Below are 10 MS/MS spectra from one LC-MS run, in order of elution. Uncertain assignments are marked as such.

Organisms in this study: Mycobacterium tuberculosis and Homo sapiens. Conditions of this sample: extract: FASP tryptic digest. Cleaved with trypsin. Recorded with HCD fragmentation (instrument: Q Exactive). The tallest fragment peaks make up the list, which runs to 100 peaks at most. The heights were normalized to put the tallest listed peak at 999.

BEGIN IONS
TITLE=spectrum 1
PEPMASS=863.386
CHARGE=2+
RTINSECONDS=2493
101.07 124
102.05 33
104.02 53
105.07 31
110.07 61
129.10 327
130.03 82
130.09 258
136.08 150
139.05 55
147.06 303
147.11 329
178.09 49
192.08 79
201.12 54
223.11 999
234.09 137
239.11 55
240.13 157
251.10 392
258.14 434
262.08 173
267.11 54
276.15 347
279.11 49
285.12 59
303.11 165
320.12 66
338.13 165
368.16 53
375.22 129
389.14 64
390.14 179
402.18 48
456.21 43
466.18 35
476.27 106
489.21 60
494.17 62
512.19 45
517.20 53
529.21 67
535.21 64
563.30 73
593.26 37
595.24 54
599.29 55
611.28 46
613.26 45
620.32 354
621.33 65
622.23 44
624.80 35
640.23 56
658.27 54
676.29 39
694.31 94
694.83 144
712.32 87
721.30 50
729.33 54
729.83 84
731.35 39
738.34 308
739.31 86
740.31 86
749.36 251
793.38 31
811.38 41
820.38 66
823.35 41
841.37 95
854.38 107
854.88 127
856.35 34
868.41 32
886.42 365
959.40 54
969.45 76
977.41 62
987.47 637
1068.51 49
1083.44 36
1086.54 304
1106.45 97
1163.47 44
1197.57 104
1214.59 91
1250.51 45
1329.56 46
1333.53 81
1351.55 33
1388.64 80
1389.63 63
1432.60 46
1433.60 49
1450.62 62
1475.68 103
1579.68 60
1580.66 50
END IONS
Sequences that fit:
* SYSC(pam)QVTHEGSTVEK (0.90)
Elemental formula: C71H112N20O28S | Theoretical neutral mass: 1724.7676 Da
Ions assigned:
  223.11 a2
  987.47 y9
  258.14 y2-H2O
  251.10 b2
  886.42 y8
  620.32 y6
  276.15 y2
  147.11 y1
  129.10 y1-H2O
  738.34 y13++
  1086.54 y10
  130.09 y1-NH3
  749.36 y7
  390.14 int SC(pam)Q
  262.08 int SC(pam)
  338.13 b3
  303.11 int C(pam)Q
  136.08 Imm-Y
  694.83 y12++
  234.09 int SC(pam)-CO
  375.22 y3
  854.88 parent-NH3++
  101.07 Imm-Q
  854.38 parent-H2O++
  476.27 y4
  1197.57 y11-NH3
  1475.68 y13
  1106.45 b9
  1214.59 y11
  729.83 y13-NH3++
  1333.53 b12-H2O
  1388.64 y12
  969.45 y9-H2O
  563.30 y5
  320.12 b3-H2O
  1450.62 b13
  977.41 b8
  494.17 b4-H2O
  110.07 Imm-H
  489.21 b8++
  1579.68 b14
  640.23 b5
  599.29 y11-NH3++
  239.11 int TH
  267.11 int HE
  959.40 b8-H2O
  201.12 int VT
  729.33 y13-H2O++
  368.16 int THE
  721.30 b6-H2O
  1068.51 y10-H2O
  1433.60 b13-NH3
  402.18 int C(pam)QV
  1432.60 b13-H2O
  1250.51 b11
  1163.47 b10
  622.23 b5-H2O
  731.35 y7-H2O
  1351.55 b12
  102.05 Imm-E
  868.41 y8-H2O

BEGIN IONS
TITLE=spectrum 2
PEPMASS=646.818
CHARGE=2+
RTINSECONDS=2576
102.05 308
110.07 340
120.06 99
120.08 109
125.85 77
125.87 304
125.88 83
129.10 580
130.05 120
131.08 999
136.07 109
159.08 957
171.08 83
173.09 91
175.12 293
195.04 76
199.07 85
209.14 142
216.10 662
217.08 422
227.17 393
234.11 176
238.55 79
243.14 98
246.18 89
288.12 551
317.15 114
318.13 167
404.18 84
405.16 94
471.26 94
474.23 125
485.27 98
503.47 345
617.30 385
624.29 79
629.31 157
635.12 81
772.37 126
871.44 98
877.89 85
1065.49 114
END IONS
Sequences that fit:
* SAELNKEVSTNT (0.99)
Elemental formula: C52H89N15O23 | Theoretical neutral mass: 1291.6256 Da | Cleavage: one end was not made by the enzyme
Ions assigned:
  131.08 a2
  159.08 b2
  216.10 y2-H2O
  288.12 b3
  217.08 y2-NH3
  102.05 y1-H2O
  234.11 y2
  318.13 y3-NH3
  772.37 b7
  317.15 y3-H2O
  120.06 y1
  243.14 int NK
  871.44 b8
  485.27 int ELNK
  405.16 y4-NH3
  471.26 int NKEV
  404.18 y4-H2O

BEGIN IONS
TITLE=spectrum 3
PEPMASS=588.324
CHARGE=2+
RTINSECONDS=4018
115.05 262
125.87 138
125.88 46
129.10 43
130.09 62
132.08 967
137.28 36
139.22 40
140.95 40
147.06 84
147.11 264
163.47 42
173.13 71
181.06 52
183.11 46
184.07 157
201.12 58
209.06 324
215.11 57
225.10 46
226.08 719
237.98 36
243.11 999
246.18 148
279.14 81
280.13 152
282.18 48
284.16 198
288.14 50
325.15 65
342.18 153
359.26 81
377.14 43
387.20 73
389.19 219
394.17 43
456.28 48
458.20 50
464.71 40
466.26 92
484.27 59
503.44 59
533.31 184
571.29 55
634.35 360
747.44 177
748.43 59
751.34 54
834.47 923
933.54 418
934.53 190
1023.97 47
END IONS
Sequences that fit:
* NQVSLTC(pam)LVK (0.90)
Elemental formula: C50H90N14O16S | Theoretical neutral mass: 1174.6380 Da
Ions assigned:
  243.11 b2
  834.47 y7
  226.08 b2-NH3
  933.54 y8
  634.35 y5
  147.11 y1
  389.19 int LTC(pam)
  533.31 y4
  747.44 y6
  342.18 b3
  246.18 y2
  359.26 y3
  387.20 int C(pam)LV
  173.13 int SL-CO
  325.15 b3-NH3
  130.09 y1-NH3
  201.12 int SL
  215.11 a2
  288.14 int C(pam)L
  183.11 int SL-H2O
  225.10 b2-H2O
  129.10 y1-H2O

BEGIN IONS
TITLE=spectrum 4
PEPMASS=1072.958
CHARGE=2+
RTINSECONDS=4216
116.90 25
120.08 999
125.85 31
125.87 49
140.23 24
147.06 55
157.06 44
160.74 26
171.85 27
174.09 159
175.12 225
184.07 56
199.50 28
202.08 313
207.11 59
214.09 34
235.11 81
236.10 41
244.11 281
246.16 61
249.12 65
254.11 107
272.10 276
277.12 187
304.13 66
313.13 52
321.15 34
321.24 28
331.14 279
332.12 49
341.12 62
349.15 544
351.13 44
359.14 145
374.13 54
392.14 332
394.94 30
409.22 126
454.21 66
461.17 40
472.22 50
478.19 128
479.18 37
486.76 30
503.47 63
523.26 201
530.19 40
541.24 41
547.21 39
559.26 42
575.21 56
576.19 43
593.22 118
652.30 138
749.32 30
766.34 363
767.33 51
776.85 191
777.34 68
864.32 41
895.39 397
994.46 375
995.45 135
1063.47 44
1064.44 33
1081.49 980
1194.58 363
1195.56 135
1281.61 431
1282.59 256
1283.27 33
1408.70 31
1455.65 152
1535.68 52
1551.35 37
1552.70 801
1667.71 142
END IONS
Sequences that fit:
* NSFEDPC(pam)SLSVENENYAR (0.90)
Elemental formula: C89H133N25O35S | Theoretical neutral mass: 2143.9117 Da
Ions assigned:
  120.08 Imm-F
  1081.49 y9
  1552.70 y13
  349.15 b3
  1281.61 y11
  895.39 y7
  994.46 y8
  1194.58 y10
  766.34 y6
  392.14 int FED
  202.08 b2
  244.11 int PC(pam)-CO
  331.14 b3-H2O
  272.10 int PC(pam)
  175.12 y1
  523.26 y4
  776.85 y13++
  277.12 int FE
  174.09 a2
  1455.65 y12
  359.14 int PC(pam)S
  1667.71 y14
  652.30 y5
  478.19 b4
  409.22 y3
  593.22 b5
  235.11 int SF
  249.12 int FE-CO
  341.12 int PC(pam)S-H2O
  246.16 y2
  207.11 int SF-CO
  575.21 b5-H2O
  184.07 b2-H2O
  374.13 int FED-H2O
  1535.68 y13-NH3
  472.22 int PC(pam)SL
  332.12 b3-NH3
  1063.47 y9-H2O
  576.19 b5-NH3
  559.26 int PC(pam)SLS
  864.32 b7
  541.24 y9++
  461.17 b4-NH3
  479.18 int SFED
  321.15 a3
  1064.44 b9
  749.32 y6-NH3

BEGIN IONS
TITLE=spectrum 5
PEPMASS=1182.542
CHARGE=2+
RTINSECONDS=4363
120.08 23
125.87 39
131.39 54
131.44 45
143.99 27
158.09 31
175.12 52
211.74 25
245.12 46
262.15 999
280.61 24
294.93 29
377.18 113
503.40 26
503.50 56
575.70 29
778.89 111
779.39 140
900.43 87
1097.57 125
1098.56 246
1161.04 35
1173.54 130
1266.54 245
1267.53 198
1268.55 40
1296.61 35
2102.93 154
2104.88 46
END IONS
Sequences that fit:
* ATNYNAGDRSTDYGIFQIN(deam)SR (0.90)
Elemental formula: C100H150N30O37 | Theoretical neutral mass: 2363.0778 Da
Ions assigned:
  262.15 y2
  1098.56 y9
  1266.54 b12
  2102.93 b19
  779.39 y13++
  1173.54 parent-H2O++
  377.18 y3
  175.12 y1
  245.12 y2-NH3
  1296.61 y11-H2O
  158.09 y1-NH3
  120.08 Imm-F

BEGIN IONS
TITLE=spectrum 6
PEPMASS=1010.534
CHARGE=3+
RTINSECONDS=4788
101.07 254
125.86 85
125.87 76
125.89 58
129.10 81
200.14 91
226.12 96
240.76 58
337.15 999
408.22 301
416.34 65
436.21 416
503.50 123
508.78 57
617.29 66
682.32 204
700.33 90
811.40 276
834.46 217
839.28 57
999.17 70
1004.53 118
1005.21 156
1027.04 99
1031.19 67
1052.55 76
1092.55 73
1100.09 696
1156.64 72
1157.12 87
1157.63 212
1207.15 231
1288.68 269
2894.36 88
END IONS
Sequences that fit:
* EPQVYTLPPSRDELTKNQVSLTC(pam)LVK (0.35)
Ions assigned:
  337.15 b3-H2O
  1100.09 y19++
  436.21 b4-H2O
  1288.68 y22++
  101.07 Imm-Q
  1207.15 y21++
  834.46 y7
  1157.63 y10-H2O
  1004.53 parent-H2O+++
  226.12 int PQ
  700.33 b6-H2O
  129.10 y1-H2O
  1156.64 y20++
  617.29 b5

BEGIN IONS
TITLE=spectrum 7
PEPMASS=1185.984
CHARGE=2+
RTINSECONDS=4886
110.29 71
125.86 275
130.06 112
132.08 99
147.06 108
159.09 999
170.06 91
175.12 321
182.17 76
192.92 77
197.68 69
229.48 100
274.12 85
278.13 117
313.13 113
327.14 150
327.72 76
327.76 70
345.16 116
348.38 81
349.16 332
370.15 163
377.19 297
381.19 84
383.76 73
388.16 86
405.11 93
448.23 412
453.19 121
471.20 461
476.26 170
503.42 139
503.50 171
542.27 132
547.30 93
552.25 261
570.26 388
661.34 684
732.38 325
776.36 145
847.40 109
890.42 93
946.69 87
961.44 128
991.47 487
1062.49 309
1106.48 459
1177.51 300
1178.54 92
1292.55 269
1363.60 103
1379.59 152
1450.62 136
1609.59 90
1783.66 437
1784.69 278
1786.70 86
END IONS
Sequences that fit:
* GSWGTVCDDSWDTNDANVVC(pam)R (0.70)
Ions assigned:
  159.09 Imm-W
  661.34 y5
  471.20 b5-H2O
  1783.66 y15
  448.23 y3
  570.26 b6-H2O
  349.16 y2
  732.38 y6
  175.12 y1
  1062.49 y9
  1177.51 y10
  370.15 b4-H2O
  327.14 int WGT-H2O
  1450.62 y12
  961.44 y8
  345.16 int WGT
  313.13 b3-H2O
  847.40 y7
  1363.60 y11
  547.30 y4
  388.16 b4
  274.12 int SW

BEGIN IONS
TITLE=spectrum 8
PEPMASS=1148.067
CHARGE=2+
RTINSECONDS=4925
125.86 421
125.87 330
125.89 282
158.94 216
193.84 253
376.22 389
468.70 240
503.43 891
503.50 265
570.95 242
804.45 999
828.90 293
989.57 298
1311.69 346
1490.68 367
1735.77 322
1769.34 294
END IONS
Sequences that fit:
* KGETFSCMVGHEALPLAFTQK at M+1 (0.60)
Ions assigned:
  804.45 y7
  376.22 y3
  1490.68 b14
  1311.69 y12

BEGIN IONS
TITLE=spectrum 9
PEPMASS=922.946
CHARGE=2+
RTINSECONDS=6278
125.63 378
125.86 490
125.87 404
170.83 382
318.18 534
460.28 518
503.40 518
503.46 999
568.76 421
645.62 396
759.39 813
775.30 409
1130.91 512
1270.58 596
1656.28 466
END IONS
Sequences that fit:
* GFLAWYNSFPSDATLR (0.60)
Ions assigned:
  759.39 y7
  1270.58 b11
  318.18 b3
  460.28 y4

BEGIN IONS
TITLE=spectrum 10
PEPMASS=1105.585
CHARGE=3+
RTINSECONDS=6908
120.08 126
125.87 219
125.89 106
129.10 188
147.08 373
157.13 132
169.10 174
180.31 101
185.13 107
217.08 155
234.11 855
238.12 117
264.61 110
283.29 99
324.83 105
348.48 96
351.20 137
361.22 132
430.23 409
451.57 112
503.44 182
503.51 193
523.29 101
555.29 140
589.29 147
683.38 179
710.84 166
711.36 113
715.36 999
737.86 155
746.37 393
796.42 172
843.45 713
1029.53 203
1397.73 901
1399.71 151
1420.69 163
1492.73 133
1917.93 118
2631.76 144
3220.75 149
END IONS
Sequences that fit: no reliable match